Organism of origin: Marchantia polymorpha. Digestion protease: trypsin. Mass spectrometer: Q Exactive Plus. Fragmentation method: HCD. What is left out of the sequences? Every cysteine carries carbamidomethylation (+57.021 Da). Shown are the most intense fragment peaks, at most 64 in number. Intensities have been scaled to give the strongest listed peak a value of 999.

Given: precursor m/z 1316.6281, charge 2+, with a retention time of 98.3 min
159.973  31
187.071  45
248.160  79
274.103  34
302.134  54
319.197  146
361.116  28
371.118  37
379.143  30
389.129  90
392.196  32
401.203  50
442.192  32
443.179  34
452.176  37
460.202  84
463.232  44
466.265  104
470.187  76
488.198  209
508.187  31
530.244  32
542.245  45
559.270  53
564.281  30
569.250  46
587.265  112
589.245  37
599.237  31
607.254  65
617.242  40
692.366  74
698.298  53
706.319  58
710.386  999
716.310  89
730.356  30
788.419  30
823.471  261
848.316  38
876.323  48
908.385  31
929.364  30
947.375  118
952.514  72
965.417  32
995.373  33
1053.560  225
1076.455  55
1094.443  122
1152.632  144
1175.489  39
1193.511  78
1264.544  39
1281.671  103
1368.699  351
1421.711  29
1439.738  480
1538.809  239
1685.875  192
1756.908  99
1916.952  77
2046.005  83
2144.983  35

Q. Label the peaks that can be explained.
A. 248.160 is y2 +TK, 319.197 is y3 +A, 466.265 is y4 +F, 710.386 is y6 +PF, 823.471 is y7 +L, 952.514 is y8 +E, 1053.560 is y9 +T, 1152.632 is y10 +V, 1281.671 is y11 +E, 1368.699 is y12 +S, 1439.738 is y13 +A, 1538.809 is y14 +V, 1685.875 is y15 +F, 1756.908 is y16 +A, 1916.952 is y17 +C, 187.071 is b2 +GE, 274.103 is b3 +S, 389.129 is b4 +D, 488.198 is b5 +V, 587.265 is b6 +V, 716.310 is b7 +E, 947.375 is b9 +CA, 1094.443 is b10 +F, 1193.511 is b11 +V, 1264.544 is b12 +A, 371.118 is b4-H2O, 470.187 is b5-H2O, 569.250 is b6-H2O, 698.298 is b7-H2O, 929.364 is b9-H2O, 460.202 is a5, 559.270 is a6, 302.134 is int SDV, 361.116 is int ECA, 379.143 is int CAF, 392.196 is int PFF, 401.203 is int SDVV, 463.232 is int PFFA, 508.187 is int ECAF, 564.281 is int PFFAT

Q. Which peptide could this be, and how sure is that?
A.
* GESDVVECAFVASEVTELPFFATK, 0.99

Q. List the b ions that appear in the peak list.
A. b2, b3, b4, b5, b6, b7, b9, b10, b11 and b12.

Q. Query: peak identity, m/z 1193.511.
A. Ion: b11. m/z: 1193.511. Corresponds to the first 11 residues (GESDVVECAFV), charge 1+.